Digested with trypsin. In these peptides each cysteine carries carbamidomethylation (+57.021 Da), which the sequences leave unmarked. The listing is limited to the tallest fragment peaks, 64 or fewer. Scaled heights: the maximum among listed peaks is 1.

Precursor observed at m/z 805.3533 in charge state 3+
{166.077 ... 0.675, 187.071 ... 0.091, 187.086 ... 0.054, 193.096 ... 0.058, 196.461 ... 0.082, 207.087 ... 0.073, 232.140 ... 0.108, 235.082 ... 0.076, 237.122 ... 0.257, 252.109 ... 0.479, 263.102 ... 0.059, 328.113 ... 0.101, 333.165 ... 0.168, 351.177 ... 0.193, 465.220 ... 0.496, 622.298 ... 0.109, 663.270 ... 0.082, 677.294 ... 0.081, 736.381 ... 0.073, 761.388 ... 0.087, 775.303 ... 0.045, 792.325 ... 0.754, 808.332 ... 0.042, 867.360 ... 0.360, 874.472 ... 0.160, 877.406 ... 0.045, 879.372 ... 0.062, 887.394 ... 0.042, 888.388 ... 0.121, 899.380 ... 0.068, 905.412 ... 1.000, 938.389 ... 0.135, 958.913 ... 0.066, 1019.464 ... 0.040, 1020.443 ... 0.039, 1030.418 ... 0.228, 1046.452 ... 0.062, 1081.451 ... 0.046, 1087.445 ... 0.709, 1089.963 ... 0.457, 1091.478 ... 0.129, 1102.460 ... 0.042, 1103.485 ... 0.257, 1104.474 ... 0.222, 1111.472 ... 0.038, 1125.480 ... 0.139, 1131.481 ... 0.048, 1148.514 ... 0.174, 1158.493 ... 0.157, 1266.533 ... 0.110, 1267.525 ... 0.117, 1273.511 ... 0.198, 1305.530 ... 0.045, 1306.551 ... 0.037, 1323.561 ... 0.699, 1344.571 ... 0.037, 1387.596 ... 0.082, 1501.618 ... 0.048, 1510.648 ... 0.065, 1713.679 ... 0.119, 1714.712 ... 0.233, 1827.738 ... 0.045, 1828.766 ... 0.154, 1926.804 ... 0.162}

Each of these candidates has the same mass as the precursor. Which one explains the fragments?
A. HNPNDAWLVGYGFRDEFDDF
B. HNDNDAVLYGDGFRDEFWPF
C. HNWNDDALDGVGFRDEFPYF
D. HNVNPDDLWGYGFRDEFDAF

Candidate D: HNVNPDDLWGYGFRDEFDAF. Matched b and y ions: 1 for A, 1 for B, 2 for C and 14 for D.

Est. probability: 0.99
Annotation:
- 187.071: DA internal
- 235.082: b2-NH3
- 237.122: y2
- 252.109: b2
- 263.102: FD internal
- 328.113: PDD internal
- 333.165: b3-H2O
- 351.177: b3
- 465.220: b4
- 677.294: b6
- 775.303: b7-NH3
- 792.325: b7
- 887.394: b8-H2O
- 888.388: b8-NH3
- 899.380: y7
- 905.412: b8
- 1046.452: y8
- 1091.478: b9
- 1103.485: y9
- 1131.481: b10-NH3
- 1148.514: b10
- 1266.533: y10
- 1305.530: y11-H2O
- 1306.551: y11-NH3
- 1323.561: y11